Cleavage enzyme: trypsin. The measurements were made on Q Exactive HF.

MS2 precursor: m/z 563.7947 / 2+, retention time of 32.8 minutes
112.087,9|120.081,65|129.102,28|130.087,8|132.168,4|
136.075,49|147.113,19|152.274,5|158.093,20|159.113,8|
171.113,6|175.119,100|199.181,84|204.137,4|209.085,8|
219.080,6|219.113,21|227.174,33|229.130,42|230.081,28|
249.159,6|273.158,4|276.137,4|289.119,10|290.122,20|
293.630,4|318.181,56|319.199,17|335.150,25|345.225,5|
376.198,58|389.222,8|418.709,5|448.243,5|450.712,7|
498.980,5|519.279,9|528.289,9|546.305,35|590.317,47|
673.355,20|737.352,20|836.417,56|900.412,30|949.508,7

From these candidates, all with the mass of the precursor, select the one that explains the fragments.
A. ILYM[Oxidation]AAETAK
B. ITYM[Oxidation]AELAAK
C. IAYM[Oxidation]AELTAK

Answer: A

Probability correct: 99%
Fragment annotation: 199.181 = a2 | 836.417 = y8-CH4SO | 136.075 = imm Y | 590.317 = y6 | 227.174 = b2 | 900.412 = y8 | 129.102 = y1-H2O | 737.352 = y7 | 673.355 = y7-CH4SO | 147.113 = y1 | 319.199 = y3 | 519.279 = y5 | 130.087 = y1-NH3 | 450.712 = y8^2+ | 949.508 = y9-CH4SO | 418.709 = y8-CH4SO^2+ | 448.243 = y4